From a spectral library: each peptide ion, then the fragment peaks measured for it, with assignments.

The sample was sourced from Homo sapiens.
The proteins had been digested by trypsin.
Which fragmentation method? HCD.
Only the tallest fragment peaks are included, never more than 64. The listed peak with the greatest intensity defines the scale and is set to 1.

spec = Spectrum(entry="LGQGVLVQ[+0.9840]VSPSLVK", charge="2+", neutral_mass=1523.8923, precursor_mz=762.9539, m_z=[1226.738, 1169.706, 1108.439, 1070.643, 1023.505, 1004.565, 1003.559, 980.500, 979.514, 958.577, 957.558, 864.481, 858.492, 843.719, 817.437, 812.410, 793.445, 753.418, 729.449, 705.060, 680.361, 668.889, 654.758, 630.378, 619.241, 551.316, 550.334, 543.354, 517.301, 512.259, 492.260, 471.292, 455.262, 446.261, 438.235, 427.267, 420.224, 410.240, 390.201, 381.213, 375.221, 374.243, 357.179, 356.190, 353.217, 342.176, 314.182, 306.145, 299.172, 270.181, 262.139, 261.160, 246.181, 244.092, 243.133, 243.109, 236.852, 233.164, 233.127, 229.117, 188.140], height=[0.310, 0.073, 0.066, 1.000, 0.516, 0.197, 0.134, 0.042, 0.134, 0.264, 0.791, 0.072, 0.679, 0.043, 0.050, 0.188, 0.244, 0.075, 0.241, 0.059, 0.462, 0.067, 0.063, 0.270, 0.048, 0.055, 0.052, 0.345, 0.082, 0.064, 0.041, 0.154, 0.130, 0.063, 0.181, 0.255, 0.039, 0.240, 0.049, 0.081, 0.049, 0.078, 0.049, 0.075, 0.088, 0.045, 0.049, 0.062, 0.171, 0.082, 0.038, 0.257, 0.039, 0.035, 0.066, 0.056, 0.032, 0.154, 0.036, 0.045, 0.045], ion=["y12", "y11", "", "y10", "", "", "", "", "", "", "y9", "", "y8", "", "", "", "", "", "y7", "", "", "y13-H2O++", "", "y6", "", "b6-NH3", "b6-H2O", "y5", "", "", "", "", "b5", "", "b5-NH3", "a5", "", "", "", "", "", "", "", "b4", "", "int GQGV", "", "", "b3", "int GVL", "", "", "y2", "", "", "int GQG", "", "", "", "int VQ[+0.9840]", ""])
Probability correct: 99%

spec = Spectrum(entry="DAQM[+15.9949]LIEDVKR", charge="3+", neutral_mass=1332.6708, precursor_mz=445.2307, m_z=[930.563, 882.505, 872.520, 859.530, 769.415, 759.430, 758.491, 646.345, 645.402, 632.840, 628.337, 584.314, 565.305, 533.801, 533.313, 532.318, 517.308, 436.764, 416.259, 402.282, 380.221, 372.157, 359.027, 342.996, 341.017, 324.985, 315.129, 314.671, 303.213, 288.202, 268.165, 259.074, 243.133, 233.132, 228.097, 225.042, 223.064, 217.081, 215.139, 201.644, 199.180, 199.071, 197.128, 195.076, 187.144, 187.071, 175.119, 169.133, 167.080, 167.055, 159.076, 157.133, 149.045, 141.102, 141.065, 136.075, 133.086, 131.081, 129.102, 120.081, 113.071, 110.071, 102.055, 101.071], height=[0.035, 0.036, 0.102, 0.050, 0.034, 0.180, 0.048, 0.351, 0.120, 0.033, 0.047, 0.085, 0.045, 0.038, 0.055, 0.110, 0.146, 0.043, 0.040, 0.126, 0.054, 0.067, 1.000, 0.051, 0.158, 0.051, 0.038, 0.047, 0.120, 0.036, 0.041, 0.113, 0.039, 0.077, 0.037, 0.063, 0.038, 0.045, 0.086, 0.177, 0.088, 0.033, 0.063, 0.087, 0.081, 0.089, 0.325, 0.054, 0.037, 0.141, 0.430, 0.062, 0.196, 0.051, 0.117, 0.064, 0.086, 0.067, 0.177, 0.094, 0.049, 0.038, 0.098, 0.104], ion=["", "", "y7", "", "", "y6", "", "y5", "", "", "y5-H2O", "", "y9-H2O++", "", "", "", "y4", "y7++", "", "y3", "y6++", "", "", "", "", "", "b3", "y5-H2O++", "y2", "", "", "", "", "", "", "", "", "", "", "y3++", "", "", "", "", "", "b2", "y1", "", "", "", "a2", "", "", "", "", "", "", "", "", "", "", "", "E immonium", "Q immonium"])
Probability correct: 99%